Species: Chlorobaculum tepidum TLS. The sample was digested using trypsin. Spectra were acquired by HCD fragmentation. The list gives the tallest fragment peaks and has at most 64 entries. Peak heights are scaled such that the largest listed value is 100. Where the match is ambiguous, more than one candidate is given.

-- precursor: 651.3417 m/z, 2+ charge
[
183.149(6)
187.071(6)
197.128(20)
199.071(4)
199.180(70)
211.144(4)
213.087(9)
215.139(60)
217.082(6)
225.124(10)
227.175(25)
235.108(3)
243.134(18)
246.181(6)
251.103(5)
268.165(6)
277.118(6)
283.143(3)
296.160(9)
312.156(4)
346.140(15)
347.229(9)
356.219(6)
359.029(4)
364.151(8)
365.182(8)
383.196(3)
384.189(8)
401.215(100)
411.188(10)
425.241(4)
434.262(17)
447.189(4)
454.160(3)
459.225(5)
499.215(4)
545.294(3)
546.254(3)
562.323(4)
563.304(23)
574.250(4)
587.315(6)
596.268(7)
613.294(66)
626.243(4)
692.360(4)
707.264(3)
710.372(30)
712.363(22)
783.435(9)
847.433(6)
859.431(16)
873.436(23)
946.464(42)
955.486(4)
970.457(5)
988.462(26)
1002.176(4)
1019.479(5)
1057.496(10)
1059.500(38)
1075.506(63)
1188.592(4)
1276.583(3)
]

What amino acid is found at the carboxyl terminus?
Arginine, written R.

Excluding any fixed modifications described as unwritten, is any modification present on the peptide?
No modification to report.

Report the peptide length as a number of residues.
The peptide is 11 residues long.

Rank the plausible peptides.
#1 LIESFVPDPER | 99%

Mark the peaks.
401.22	y3
613.29	y5
712.36	y6
859.43	y7
946.46	y8
1075.51	y9
1188.59	y10
227.18	b2
356.22	b3
384.19	y3-NH3
499.22	y4-NH3
596.27	y5-NH3
1057.50	y9-H2O
425.24	b4-H2O
199.18	a2
197.13	int. VP
199.07	int. ES-H2O
213.09	int. PD
217.08	int. ES
235.11	int. SF
312.16	int. VPD
346.14	int. ESF-H2O
364.15	int. ESF
459.23	int. FVPD
Apparently also in the isolation window: ELADYFESTVK, charge 2, m/z 651.32; its peaks: b2 243.13, y2 246.18, y3 347.23, y4 434.26, y5 563.30, y6 710.37, y7 873.44, y8 988.46, y9 1059.50